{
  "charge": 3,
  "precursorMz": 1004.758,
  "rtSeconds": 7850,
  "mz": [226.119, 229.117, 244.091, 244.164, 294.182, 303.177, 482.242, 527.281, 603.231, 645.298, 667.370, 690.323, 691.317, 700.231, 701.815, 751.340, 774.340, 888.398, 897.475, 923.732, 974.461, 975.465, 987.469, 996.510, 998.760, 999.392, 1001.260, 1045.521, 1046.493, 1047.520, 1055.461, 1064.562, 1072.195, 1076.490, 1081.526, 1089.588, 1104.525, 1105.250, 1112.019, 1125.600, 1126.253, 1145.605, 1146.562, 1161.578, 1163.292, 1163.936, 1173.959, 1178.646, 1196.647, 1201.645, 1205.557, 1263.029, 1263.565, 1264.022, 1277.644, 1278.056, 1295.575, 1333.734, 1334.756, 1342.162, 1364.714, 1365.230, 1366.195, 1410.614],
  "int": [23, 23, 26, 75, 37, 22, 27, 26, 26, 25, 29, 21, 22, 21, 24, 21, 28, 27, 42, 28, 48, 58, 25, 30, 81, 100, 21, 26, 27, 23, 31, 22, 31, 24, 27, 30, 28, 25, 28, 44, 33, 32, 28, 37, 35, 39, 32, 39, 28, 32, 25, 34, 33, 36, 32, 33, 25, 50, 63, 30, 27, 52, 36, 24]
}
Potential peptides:
- EDDKDDSVWFLDHDYLENMYGMFK - 90%
Modified residues: none
Chemical formula: C135H186N30O45S2
Explained intensity: 17%
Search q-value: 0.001
Measured neutral mass: 3011.252 Da
Termini: one end was not made by the enzyme
Peak annotations: precursor-H2O(3+) (998.760) | y2 (294.182) | y20(2+) (1263.029) | y12(2+) (774.340) | y4 (482.242) | y14(2+) (888.398) | b5 (603.231) | y10 (1295.575) | y5 (645.298) | y11 (1410.614) | b6-H2O (700.231)

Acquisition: Sample species: Cricetulus griseus. Recorded for this sample: strain: CHO-K1 (monoclonal antibody producing); material: cells; medium: SFM-II; treatment: temperature shift to 31 °C. Peptides were produced with trypsin as the protease. Mass spectrometer Orbitrap Eclipse, fragmentation HCD.